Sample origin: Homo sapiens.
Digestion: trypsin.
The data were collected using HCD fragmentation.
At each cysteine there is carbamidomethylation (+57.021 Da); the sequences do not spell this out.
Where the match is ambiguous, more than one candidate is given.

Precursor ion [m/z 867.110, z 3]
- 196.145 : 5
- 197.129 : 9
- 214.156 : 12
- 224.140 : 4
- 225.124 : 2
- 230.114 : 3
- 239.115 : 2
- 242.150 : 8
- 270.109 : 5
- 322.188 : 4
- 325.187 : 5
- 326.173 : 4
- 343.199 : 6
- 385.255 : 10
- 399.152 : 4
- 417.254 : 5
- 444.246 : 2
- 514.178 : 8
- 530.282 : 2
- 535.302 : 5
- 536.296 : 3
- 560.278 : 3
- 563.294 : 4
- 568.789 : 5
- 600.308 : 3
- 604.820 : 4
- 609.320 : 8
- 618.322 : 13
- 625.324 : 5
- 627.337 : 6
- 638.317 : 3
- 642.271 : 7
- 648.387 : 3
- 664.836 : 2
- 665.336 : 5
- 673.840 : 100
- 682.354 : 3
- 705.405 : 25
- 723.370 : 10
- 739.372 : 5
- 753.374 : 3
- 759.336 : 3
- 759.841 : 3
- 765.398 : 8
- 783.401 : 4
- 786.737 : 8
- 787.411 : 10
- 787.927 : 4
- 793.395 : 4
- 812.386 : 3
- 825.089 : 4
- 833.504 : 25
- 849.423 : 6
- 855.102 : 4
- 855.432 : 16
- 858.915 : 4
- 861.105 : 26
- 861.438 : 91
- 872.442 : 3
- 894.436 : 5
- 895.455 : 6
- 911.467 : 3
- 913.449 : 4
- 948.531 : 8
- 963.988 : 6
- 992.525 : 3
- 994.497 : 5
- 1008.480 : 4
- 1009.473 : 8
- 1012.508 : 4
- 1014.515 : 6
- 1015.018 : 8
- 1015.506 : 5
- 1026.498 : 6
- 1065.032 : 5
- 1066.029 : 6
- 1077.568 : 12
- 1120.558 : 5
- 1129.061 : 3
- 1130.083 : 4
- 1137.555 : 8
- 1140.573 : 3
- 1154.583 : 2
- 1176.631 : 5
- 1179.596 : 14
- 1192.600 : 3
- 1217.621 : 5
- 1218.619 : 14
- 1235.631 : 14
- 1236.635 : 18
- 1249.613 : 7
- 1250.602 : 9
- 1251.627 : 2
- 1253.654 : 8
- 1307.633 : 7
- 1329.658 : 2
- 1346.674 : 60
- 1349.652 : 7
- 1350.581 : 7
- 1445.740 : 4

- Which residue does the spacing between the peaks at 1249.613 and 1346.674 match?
  Difference 97.061, in line with proline (P) (residue mass 97.053).

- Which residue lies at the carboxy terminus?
  It is arginine (R).

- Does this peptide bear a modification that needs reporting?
  No, none.

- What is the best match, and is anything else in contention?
  QLTQTTHTDKVPGDEDKGINVFR
ID confidence: 0.99

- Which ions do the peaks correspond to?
  internal-VP: 197.129
a2: 214.156
b2-H2O: 224.140
b2-NH3: 225.124
internal-TQ: 230.114
internal-TH: 239.115
b2: 242.150
internal-PGD: 270.109
y2: 322.188
b3-H2O: 325.187
b3-NH3: 326.173
b3: 343.199
internal-PGDE: 399.152
y7²⁺: 417.254
internal-LTQT: 444.246
internal-PGDED: 514.178
y9-H2O²⁺: 530.282
y4: 535.302
b10-H2O²⁺: 568.789
b11-H2O²⁺: 618.322
y11²⁺: 625.324
b11²⁺: 627.337
internal-PGDEDK: 642.271
y5: 648.387
y12-H2O²⁺: 664.836
y12-NH3²⁺: 665.336
y12²⁺: 673.840
y6: 705.405
y13²⁺: 723.370
b14-NH3²⁺: 753.374
y14²⁺: 787.411
b7-NH3: 793.395
y7: 833.504
prec-H2O³⁺: 861.105
prec-NH3³⁺: 861.438
b8-NH3: 894.436
y16²⁺: 895.455
b8: 911.467
y8: 948.531
y17²⁺: 963.988
b9-H2O: 1008.480
b9-NH3: 1009.473
y18²⁺: 1014.515
y18²⁺+i: 1015.018
b9: 1026.498
y19²⁺: 1065.032
y9: 1077.568
y20-NH3²⁺: 1120.558
y20²⁺: 1129.061
b10-NH3: 1137.555
b10: 1154.583
y21²⁺: 1179.596
y10: 1192.600
b11-H2O: 1235.631
b11-NH3: 1236.635
y11: 1249.613
b11: 1253.654
y12-NH3: 1329.658
y12: 1346.674
y13: 1445.740

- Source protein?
  Proliferation marker protein Ki-67 (MKI67, P46013), residues 2139 to 2161.

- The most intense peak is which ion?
  m/z 673.840 represents y12²⁺, namely the last 12 residues (PGDEDKGINVFR), charge 2+.